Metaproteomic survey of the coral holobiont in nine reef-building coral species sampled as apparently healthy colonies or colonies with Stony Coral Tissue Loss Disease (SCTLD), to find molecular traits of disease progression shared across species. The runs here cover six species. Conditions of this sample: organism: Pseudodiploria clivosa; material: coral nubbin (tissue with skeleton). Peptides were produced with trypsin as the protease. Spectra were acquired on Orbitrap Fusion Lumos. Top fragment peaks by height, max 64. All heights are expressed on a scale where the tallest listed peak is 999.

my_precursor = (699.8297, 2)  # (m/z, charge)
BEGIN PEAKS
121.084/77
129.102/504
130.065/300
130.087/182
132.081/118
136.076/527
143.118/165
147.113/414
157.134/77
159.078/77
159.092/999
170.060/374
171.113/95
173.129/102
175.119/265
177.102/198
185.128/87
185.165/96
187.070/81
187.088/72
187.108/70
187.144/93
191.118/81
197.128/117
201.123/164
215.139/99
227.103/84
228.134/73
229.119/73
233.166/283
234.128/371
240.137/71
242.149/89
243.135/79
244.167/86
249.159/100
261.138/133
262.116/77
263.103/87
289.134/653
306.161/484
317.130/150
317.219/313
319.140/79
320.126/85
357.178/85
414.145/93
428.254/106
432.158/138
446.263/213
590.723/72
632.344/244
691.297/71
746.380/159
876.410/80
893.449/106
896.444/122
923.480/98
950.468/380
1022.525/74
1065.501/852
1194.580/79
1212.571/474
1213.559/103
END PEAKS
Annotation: none made
Best match: not identified